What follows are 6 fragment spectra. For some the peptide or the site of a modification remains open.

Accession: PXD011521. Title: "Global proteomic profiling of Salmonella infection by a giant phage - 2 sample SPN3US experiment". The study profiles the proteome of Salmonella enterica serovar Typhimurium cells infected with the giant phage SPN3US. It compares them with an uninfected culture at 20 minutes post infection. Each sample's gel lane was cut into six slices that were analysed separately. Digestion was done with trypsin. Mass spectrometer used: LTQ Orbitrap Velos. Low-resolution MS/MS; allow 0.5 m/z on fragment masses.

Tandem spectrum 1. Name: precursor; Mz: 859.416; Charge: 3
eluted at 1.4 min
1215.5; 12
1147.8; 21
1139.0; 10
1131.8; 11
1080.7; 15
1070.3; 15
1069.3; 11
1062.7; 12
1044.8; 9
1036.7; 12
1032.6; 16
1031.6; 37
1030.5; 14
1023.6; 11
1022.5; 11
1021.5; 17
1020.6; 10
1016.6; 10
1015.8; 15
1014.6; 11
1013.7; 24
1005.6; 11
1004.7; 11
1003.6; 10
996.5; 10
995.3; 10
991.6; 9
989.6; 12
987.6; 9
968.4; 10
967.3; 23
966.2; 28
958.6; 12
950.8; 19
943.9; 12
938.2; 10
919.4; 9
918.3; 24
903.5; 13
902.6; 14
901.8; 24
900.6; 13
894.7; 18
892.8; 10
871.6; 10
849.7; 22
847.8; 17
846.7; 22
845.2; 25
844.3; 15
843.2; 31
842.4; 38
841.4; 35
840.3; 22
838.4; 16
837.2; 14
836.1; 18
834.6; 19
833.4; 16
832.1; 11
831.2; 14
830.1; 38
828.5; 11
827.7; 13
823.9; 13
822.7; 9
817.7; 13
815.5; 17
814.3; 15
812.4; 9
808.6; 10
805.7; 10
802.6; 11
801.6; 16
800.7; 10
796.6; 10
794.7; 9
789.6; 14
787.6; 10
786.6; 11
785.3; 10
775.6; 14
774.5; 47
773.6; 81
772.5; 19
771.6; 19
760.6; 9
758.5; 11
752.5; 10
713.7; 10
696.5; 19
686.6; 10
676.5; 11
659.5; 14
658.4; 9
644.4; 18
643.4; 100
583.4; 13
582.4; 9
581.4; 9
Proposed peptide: TTDVTGTIELPEGVE[Methyl]M[Oxidation]VMPGDNIK 20%; TTDVTGTIELPE[Methyl]GVEM[Oxidation]VMPGDNIK 10%; TTDVTGTIELP[Oxidation]EGVE[Methyl]MVMPGDNIK 5%
Fragment matches under the best match: {"643.4": "y6", "644.4": "y6 iso1", "676.5": "b7", "773.6": "y14^2+", "789.6": "b8", "830.1": "y15^2+", "894.7": "y16^2+", "1020.6": "y9", "1031.6": "b10", "1032.6": "b10 iso1", "1080.7": "y20^2+"}

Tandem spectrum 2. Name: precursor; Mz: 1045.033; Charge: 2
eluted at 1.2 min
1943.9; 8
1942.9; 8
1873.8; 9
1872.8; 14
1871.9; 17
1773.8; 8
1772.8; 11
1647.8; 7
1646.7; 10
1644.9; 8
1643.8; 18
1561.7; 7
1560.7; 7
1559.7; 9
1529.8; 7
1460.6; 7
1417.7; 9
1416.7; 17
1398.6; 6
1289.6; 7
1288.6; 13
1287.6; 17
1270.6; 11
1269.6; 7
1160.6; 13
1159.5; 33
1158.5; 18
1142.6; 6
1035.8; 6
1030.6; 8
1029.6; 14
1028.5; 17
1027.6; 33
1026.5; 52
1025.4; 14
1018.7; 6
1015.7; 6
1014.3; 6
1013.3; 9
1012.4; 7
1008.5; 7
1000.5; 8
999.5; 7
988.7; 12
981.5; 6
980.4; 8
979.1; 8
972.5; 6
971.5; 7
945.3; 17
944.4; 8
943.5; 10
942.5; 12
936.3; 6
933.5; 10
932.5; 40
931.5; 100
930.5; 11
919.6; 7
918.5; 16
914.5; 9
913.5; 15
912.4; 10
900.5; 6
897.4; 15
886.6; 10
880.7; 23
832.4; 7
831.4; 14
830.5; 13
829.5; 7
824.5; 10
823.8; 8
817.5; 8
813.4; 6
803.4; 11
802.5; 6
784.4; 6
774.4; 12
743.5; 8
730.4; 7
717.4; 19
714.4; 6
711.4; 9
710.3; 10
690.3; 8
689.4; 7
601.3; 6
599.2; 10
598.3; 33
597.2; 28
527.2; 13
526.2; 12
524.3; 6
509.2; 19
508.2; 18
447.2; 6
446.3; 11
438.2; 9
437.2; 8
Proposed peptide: ISELSE[Methyl]EQIDTLRDEVAK 85%
Fragment matches: {"446.3": "y4", "717.4": "y6", "774.4": "a7", "784.4": "b7-H2O", "813.4": "y7-NH3", "830.5": "y7", "880.7": "y15^2+", "912.4": "b8-H2O", "913.5": "y8-H2O or b8-NH3", "930.5": "b8", "931.5": "y8", "932.5": "y8 iso1", "988.7": "y17^2+", "1025.4": "b9-H2O", "1026.5": "b9-NH3", "1027.6": "b9-NH3 iso1", "1142.6": "y10-NH3", "1158.5": "b10", "1159.5": "y10", "1160.6": "y10 iso1", "1269.6": "y11-H2O", "1270.6": "y11-NH3", "1287.6": "y11", "1288.6": "y11 iso1", "1398.6": "y12-H2O", "1416.7": "y12", "1417.7": "y12 iso1", "1559.7": "y13", "1560.7": "y13 iso1", "1643.8": "b14", "1644.9": "b14 iso1", "1646.7": "y14", "1647.8": "y14 iso1", "1772.8": "b15", "1773.8": "b15 iso1", "1871.9": "b16", "1872.8": "b16 iso1", "1942.9": "b17", "1943.9": "b17 iso1"}

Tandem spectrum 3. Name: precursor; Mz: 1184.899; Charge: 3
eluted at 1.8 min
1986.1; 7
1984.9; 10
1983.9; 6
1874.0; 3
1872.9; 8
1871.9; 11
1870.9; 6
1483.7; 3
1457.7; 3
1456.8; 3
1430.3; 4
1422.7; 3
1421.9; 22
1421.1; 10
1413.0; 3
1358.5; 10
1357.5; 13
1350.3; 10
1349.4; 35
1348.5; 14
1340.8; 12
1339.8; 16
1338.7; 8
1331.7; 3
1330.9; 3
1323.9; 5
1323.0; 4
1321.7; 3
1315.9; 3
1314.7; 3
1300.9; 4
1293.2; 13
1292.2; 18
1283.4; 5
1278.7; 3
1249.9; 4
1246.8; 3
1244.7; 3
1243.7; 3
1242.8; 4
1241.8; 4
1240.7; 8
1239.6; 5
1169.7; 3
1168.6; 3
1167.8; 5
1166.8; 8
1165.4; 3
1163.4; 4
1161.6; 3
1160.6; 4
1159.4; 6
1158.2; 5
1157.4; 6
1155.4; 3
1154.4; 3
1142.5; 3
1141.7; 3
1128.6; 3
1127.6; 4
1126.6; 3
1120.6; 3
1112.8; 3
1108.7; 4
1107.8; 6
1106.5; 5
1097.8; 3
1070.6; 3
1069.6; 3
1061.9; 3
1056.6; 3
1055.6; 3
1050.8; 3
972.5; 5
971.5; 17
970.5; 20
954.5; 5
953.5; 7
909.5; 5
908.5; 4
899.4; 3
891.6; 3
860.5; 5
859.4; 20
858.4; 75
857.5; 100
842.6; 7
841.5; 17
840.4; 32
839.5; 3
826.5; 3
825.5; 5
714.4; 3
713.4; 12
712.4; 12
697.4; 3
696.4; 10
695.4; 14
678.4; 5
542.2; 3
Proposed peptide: no peptide assigned

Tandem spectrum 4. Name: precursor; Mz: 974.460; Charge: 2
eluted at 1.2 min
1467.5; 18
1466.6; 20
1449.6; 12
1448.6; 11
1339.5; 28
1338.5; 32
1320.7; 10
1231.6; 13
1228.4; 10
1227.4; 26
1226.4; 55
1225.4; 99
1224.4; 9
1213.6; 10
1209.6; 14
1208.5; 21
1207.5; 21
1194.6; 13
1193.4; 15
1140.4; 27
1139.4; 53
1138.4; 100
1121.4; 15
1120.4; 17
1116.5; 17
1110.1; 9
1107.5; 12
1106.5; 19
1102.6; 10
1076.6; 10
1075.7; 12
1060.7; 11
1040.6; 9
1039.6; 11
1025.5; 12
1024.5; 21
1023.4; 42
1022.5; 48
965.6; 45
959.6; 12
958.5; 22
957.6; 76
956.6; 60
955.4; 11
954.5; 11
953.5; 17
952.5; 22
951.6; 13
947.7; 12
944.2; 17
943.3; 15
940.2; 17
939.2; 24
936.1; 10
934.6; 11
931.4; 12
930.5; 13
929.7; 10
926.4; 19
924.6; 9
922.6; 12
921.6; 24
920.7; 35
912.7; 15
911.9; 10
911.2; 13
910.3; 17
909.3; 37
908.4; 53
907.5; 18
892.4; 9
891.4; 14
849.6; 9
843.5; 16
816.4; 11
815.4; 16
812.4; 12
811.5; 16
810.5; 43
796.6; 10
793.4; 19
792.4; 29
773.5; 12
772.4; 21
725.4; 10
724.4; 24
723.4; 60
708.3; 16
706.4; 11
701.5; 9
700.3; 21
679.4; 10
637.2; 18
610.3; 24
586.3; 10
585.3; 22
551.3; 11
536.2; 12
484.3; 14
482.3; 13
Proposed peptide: APSLLQLSPDW[Dioxidation]ATNSC[Carbamidomethyl]R 90%
Fragment matches: {"482.3": "b5", "536.2": "y4", "610.3": "b6", "637.2": "y5", "706.4": "b7-NH3", "708.3": "y6", "723.4": "b7", "724.4": "b7 iso1", "792.4": "b8-H2O", "810.5": "b8", "811.5": "b8 iso1", "907.5": "b9", "908.4": "y7-H2O", "909.3": "y7-H2O iso1", "926.4": "y7", "965.6": "parent-H2O^2+", "1022.5": "b10", "1120.4": "y9-H2O", "1138.4": "y9", "1139.4": "y9 iso1", "1208.5": "y10-NH3", "1209.6": "y10-NH3 iso1", "1225.4": "y10", "1226.4": "y10 iso1", "1338.5": "y11", "1339.5": "y11 iso1", "1448.6": "y12-H2O", "1449.6": "y12-NH3", "1466.6": "y12", "1467.5": "y12 iso1"}

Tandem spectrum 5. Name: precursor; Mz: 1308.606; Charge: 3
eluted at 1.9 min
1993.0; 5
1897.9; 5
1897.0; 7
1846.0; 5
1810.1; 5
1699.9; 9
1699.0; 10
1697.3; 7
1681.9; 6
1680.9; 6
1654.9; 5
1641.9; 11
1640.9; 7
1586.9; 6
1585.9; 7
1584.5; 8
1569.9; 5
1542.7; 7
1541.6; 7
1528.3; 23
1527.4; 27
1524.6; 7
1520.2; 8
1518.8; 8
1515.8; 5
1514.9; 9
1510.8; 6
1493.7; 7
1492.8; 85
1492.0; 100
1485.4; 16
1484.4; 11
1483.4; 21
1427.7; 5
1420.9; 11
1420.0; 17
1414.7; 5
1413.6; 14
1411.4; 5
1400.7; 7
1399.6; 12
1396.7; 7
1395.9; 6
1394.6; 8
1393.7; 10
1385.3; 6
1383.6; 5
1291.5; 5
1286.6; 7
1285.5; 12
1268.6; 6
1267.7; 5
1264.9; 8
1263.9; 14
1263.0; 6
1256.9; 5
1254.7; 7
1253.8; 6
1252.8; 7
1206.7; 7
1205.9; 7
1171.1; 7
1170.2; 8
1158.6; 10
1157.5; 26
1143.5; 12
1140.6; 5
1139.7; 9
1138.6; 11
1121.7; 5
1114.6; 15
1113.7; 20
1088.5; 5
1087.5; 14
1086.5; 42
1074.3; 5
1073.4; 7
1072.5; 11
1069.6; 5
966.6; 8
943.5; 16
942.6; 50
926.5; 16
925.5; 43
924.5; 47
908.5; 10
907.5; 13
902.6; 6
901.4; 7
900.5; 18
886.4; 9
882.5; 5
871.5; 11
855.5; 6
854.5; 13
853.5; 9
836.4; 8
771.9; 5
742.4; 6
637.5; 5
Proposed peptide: GTFPQLNLAPVNFDALFM[Oxidation]NYLQQQAGEGTEE[Methyl]HQDA 35%; GTFPQLNLAPVNFDALFM[Oxidation]NYLQQQAGEGTE[Methyl]EHQDA 35%; GTFPQLNLAPVNFDALFM[Oxidation]NYLQQQAGEGTEEHQD[Methyl]A 10%
Fragment matches under the best match: {"742.4": "y6", "853.5": "b8-H2O", "854.5": "b8-NH3", "855.5": "b8-NH3 iso1", "871.5": "b8", "900.5": "y8", "901.4": "y8 iso1", "924.5": "b9-H2O", "942.6": "b9", "943.5": "b9 iso1", "966.6": "y17^2+", "1086.5": "y10", "1087.5": "y10 iso1", "1113.7": "y19^2+", "1138.6": "b11", "1139.7": "b11 iso1", "1157.5": "y11", "1158.6": "y11 iso1", "1170.2": "y20^2+", "1252.8": "b12", "1253.8": "b12 iso1", "1263.0": "y22^2+", "1268.6": "y12-NH3", "1285.5": "y12", "1286.6": "y12 iso1", "1393.7": "y24^2+", "1399.6": "b13", "1400.7": "b13 iso1", "1413.6": "y13", "1414.7": "y13 iso1", "1420.0": "b25^2+", "1492.0": "y26^2+", "1514.9": "b14", "1515.8": "b14 iso1", "1527.4": "y27^2+", "1541.6": "y14", "1542.7": "y14 iso1", "1585.9": "b15", "1586.9": "b15 iso1", "1640.9": "y29^2+", "1680.9": "b16-H2O", "1697.3": "y30^2+", "1699.0": "b16", "1699.9": "b16 iso1", "1846.0": "b17", "1993.0": "b18"}

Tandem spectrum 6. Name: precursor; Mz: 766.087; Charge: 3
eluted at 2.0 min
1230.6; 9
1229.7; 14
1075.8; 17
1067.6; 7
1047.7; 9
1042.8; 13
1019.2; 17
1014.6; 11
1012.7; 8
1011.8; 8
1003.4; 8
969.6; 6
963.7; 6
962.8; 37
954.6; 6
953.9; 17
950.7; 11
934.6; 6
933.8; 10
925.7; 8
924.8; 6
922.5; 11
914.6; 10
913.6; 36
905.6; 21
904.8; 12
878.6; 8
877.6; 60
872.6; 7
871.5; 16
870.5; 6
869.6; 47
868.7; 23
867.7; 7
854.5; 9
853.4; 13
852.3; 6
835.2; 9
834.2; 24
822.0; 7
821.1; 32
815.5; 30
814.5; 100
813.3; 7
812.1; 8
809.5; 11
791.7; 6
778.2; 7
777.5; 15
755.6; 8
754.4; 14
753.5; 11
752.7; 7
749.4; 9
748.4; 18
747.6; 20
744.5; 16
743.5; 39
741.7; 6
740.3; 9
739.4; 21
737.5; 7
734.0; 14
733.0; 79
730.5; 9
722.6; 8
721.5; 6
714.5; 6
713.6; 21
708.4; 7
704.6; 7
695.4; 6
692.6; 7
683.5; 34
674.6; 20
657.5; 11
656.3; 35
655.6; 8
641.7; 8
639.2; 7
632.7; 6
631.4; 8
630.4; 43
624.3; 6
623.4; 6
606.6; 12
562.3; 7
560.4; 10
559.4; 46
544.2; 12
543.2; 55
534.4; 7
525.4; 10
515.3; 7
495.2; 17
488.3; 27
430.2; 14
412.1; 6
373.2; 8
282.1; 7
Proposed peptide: [Acetyl]-AC[Carbamidomethyl]VGIITNPVNTTVAIAAEVLK 75%
Fragment matches: {"373.2": "b3", "430.2": "b4", "488.3": "y4", "543.2": "b5", "544.2": "b5 iso1", "559.4": "y5", "560.4": "y5 iso1", "606.6": "y12-H2O^2+", "630.4": "y6", "631.4": "y6 iso1", "641.7": "b12^2+", "656.3": "b6", "657.5": "b6 iso1", "683.5": "b13-H2O^2+", "692.6": "b13^2+", "713.6": "y14^2+", "733.0": "b14-H2O^2+", "739.4": "b7-H2O", "740.3": "b7-H2O iso1", "743.5": "y7", "744.5": "y7 iso1", "777.5": "b15^2+", "814.5": "y8", "815.5": "y8 iso1", "821.1": "y16^2+", "834.2": "b16^2+", "853.4": "b8-H2O", "868.7": "y17-H2O^2+", "869.6": "b17^2+", "871.5": "b8", "872.6": "b8 iso1", "877.6": "y17^2+", "913.6": "y9", "914.6": "y9 iso1", "962.8": "y19^2+", "969.6": "b19^2+", "1014.6": "y10", "1019.2": "b20^2+", "1067.6": "b10", "1075.8": "b21^2+", "1229.7": "y12", "1230.6": "y12 iso1"}